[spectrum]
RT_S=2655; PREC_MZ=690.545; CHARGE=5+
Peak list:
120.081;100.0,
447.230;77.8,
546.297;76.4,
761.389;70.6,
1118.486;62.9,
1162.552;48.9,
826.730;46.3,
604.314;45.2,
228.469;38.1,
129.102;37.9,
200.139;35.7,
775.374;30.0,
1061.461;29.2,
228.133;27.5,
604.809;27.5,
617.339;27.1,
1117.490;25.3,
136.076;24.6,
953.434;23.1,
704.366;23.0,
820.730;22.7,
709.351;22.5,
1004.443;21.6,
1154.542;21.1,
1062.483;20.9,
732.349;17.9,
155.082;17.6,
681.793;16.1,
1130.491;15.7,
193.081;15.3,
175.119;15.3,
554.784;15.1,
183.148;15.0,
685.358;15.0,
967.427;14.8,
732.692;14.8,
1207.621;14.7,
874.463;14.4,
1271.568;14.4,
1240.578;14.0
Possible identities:
  NLSYHVHKEVPGADRYQEAEPGPLGSAVGSQR (strong)
Mods: none | Molecular formula: C149H230N46O49 | Calculated mass: 3447.6920 Da | Explained intensity: 52% | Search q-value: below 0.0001 | Order not fixed by the main ion series: N1-L2, S3-E9, P11-A19, P21-G22, G29-Q31
Explained peaks:
447.23  y(4)
546.30  y(5)
761.39  y(8)
1162.55  b(20)++
826.73  b(22)+++
604.31  b(10)++
200.14  a(2)
775.37  b(20)+++
228.13  b(2)
617.34  y(6)
136.08  immonium Y
704.37  y(7)
732.35  b(19)+++
155.08  int(PG)
175.12  y(1)
554.78  b(9)++
1207.62  b(10)
874.46  y(9)

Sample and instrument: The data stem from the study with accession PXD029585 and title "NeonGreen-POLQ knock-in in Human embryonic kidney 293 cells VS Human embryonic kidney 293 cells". The origin of the sample is Homo sapiens. Recorded for this sample: strain: HEK-293T; material: nuclear extract; extract: mNeonGreen-Trap immunoprecipitation. enzyme=trypsin. Data were collected with HCD fragmentation on Orbitrap Exploris 480.